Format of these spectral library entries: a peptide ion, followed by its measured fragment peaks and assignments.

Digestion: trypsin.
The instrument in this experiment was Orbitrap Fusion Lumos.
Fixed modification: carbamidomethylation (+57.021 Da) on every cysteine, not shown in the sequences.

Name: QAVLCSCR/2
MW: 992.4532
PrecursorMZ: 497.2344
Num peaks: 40
101.071 8 a1
104.053 10
110.071 6
129.101 5
147.112 5
154.097 18
155.081 15
172.108 15 a2
175.118 10 y1
182.092 31 b2-H2O
183.075 5 b2-NH3
185.164 5
197.127 5
200.102 14 b2
215.139 24
243.134 8
248.161 9
254.151 5
281.160 13 b3-H2O
282.142 8 b3-NH3
299.171 10 b3
335.149 4 y2
348.151 5 y5^2
367.207 4
385.218 12
405.151 6 y3-NH3
422.181 31 y3
565.186 8 y4-NH3
582.211 95 y4
585.333 7
695.295 100 y5
732.370 4
753.425 6
782.417 6
794.363 74 y6
846.412 11
865.399 18 y7
892.449 4
893.440 5
975.448 81
Est. probability: 99%

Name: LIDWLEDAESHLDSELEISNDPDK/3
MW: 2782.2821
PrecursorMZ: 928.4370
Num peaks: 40
147.112 11 y1
159.091 19 Imm-W
199.180 94 a2
213.087 8 int(DP)
227.175 32 b2
243.132 8 int(LE)
262.140 13 y2
272.176 10
274.119 22 int(DW-CO)
302.113 41 int(DW)
341.183 9 y3-H2O
342.203 41 b3
359.117 7
359.191 100 y3
415.197 23 int(IDW)
474.217 13 y4
489.238 7
500.287 8 a4
528.282 8 b4
588.264 13 y5
675.293 53 y6
782.341 6
788.377 26 y7
806.878 7
814.428 8
889.396 11
917.423 10 y8
1007.934 7
1030.506 17 y9
1063.462 6 y19-NH3^2
1222.579 9
1226.526 7
1246.572 11 y11
1361.593 15 y12
1385.673 10
1474.691 14 y13
1475.664 9
2142.922 18 y19
2256.025 17 y20
2557.120 20 y22
Est. probability: 99%

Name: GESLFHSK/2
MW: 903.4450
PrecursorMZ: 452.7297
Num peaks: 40
102.055 18 Imm-E
110.071 41 Imm-H
120.081 12 Imm-F
124.039 17
129.102 8 y1-H2O
141.066 77
147.113 7 y1
159.076 100 a2
173.128 28 int(SL-CO)
187.071 61 b2
201.123 7 int(SL)
216.134 6 y2-H2O
225.098 19 int(HS)
234.145 28 y2
256.092 21 b3-H2O
257.139 13 int(FH-CO)
268.108 9
274.103 23 b3
285.134 55 int(FH)
341.182 7
353.193 27 y3-H2O
371.203 69 y3
373.168 6
399.221 7
457.255 7
458.258 12
485.250 11 int(SLFH)
486.253 18
500.261 6 y4-H2O
501.263 13
518.272 28 y4
519.275 53
573.285 14
631.355 6 y5
632.359 27
701.382 20
718.388 14 y6
719.390 92
812.411 7
830.421 19
Est. probability: 99%